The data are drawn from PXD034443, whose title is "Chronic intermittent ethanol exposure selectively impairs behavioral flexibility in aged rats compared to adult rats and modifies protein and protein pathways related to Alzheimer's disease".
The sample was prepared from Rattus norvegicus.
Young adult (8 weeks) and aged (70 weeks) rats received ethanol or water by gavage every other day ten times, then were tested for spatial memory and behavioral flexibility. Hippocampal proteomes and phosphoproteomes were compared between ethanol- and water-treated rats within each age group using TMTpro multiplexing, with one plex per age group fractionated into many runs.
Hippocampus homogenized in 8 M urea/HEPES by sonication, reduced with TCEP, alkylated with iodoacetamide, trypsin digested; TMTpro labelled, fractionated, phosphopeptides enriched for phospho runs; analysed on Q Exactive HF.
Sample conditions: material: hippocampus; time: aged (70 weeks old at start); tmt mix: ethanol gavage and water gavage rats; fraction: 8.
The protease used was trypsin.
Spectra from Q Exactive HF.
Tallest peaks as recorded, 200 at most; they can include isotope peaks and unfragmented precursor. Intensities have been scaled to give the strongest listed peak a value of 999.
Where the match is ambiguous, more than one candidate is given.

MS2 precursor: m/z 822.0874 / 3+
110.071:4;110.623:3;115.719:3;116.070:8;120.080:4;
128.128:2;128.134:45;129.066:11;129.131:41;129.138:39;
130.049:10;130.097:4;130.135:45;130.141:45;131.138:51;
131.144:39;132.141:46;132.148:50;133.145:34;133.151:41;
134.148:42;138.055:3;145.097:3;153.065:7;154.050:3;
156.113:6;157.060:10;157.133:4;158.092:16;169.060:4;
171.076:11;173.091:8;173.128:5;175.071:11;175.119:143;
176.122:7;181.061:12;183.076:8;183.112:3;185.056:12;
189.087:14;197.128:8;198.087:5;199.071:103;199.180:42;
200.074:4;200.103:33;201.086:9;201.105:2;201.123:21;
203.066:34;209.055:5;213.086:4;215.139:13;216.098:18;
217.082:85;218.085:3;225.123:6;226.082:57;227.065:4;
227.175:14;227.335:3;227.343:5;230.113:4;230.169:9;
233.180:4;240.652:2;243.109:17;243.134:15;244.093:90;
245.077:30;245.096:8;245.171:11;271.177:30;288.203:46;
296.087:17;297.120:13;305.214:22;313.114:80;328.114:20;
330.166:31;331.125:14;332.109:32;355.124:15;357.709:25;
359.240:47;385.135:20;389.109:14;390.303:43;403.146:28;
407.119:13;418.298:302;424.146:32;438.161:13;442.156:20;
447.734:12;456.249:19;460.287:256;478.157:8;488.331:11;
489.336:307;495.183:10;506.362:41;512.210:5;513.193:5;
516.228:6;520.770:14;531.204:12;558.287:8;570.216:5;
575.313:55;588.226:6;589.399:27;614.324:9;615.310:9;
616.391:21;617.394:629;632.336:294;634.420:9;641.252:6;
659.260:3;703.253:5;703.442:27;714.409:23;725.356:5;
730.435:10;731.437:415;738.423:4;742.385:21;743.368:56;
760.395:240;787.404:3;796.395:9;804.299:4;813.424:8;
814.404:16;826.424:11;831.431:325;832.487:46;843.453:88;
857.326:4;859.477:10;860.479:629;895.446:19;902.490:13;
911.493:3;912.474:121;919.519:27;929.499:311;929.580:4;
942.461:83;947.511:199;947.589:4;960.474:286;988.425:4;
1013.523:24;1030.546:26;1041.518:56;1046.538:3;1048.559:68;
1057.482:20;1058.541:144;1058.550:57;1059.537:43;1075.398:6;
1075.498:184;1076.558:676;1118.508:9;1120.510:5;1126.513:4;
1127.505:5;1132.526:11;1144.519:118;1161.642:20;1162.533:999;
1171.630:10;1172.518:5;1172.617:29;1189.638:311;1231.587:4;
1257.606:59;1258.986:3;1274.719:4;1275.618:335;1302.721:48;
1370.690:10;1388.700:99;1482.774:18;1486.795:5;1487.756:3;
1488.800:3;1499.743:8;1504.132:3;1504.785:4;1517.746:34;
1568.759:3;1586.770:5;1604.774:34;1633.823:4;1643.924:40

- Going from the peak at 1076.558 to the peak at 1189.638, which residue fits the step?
  The difference is 113.080, which corresponds to leucine or isoleucine (L/I), residue mass 113.084.

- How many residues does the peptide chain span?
  20 amino acid residues.

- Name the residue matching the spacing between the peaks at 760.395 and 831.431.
  The residue matching the gap of 71.036 is alanine (A), residue mass 71.037.

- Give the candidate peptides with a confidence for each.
  - [TMTpro]-IAQNESELISDEAQGDTALR (prob. 0.99)

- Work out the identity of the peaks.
  - y1, 175.119
- y2, 288.203
- y3, 359.240
- y4, 460.287
- y5, 575.313
- y6, 632.336
- y7, 760.395
- y8, 831.431
- y9, 960.474
- y10, 1075.498
- y11, 1162.533
- y12, 1275.618
- y13, 1388.700
- y14, 1517.746
- y15, 1604.774
- b1, 418.298
- b2, 489.336
- b3, 617.394
- b4, 731.437
- b5, 860.479
- b6, 947.511
- b7, 1076.558
- b8, 1189.638
- b9, 1302.721
- b11, 1504.785
- b12, 1633.823
- y1-NH3, 158.092
- y2-NH3, 271.177
- y5-NH3, 558.287
- y6-H2O, 614.324
- y6-NH3, 615.310
- y7-H2O, 742.385
- y7-NH3, 743.368
- y8-H2O, 813.424
- y8-NH3, 814.404
- y9-H2O, 942.461
- y10-H2O, 1057.482
- y11-H2O, 1144.519
- y12-H2O, 1257.606
- y13-H2O, 1370.690
- y14-H2O, 1499.743
- y15-H2O, 1586.770
- b4-NH3, 714.409
- b5-NH3, 843.453
- b6-H2O, 929.499
- b7-H2O, 1058.541
- b8-H2O, 1171.630
- b8-NH3, 1172.617
- b11-NH3, 1487.756
- a1, 390.303
- a3, 589.399
- a4, 703.442
- a5, 832.487
- a6, 919.519
- a7, 1048.559
- a8, 1161.642
- a9, 1274.719
- internal TA-CO, 145.097
- internal TA, 173.091
- internal IS-CO, 173.128
- internal SD-CO, 175.071
- internal EA-H2O, 183.076
- internal IS-H2O, 183.112
- internal SD-H2O, 185.056
- internal ES-CO, 189.087
- internal ES-H2O, 199.071
- internal LI-CO, 199.180
- internal AQ, 200.103
- internal EA, 201.086
- internal IS, 201.123
- internal SD, 203.066
- internal EL-CO, 215.139
- internal NE-CO, 216.098
- internal ES, 217.082
- internal EL-H2O, 225.123
- internal NE-H2O, 226.082
- internal DE-H2O, 227.065
- internal LI, 227.175
- internal QN, 243.109
- internal EL, 243.134
- internal NE, 244.093
- internal DE, 245.077
- internal NES-H2O, 313.114
- internal SEL, 330.166
- internal NES, 331.125
- internal SDE, 332.109
- internal SDEA, 403.146
- intact tag, 305.214
- reporter ion, 128.128
- reporter ion, 128.134
- reporter ion, 129.131
- reporter ion, 129.138
- reporter ion, 130.135
- reporter ion, 130.141
- reporter ion, 131.138
- reporter ion, 131.144
- reporter ion, 132.141
- reporter ion, 132.148
- reporter ion, 133.145
- reporter ion, 133.151
- reporter ion, 134.148
- y1 isotope, 176.122
- internal ES-H2O isotope, 200.074
- internal AQ isotope, 201.105
- internal ES isotope, 218.085
- internal NE isotope, 245.096
- b7-H2O isotope, 1059.537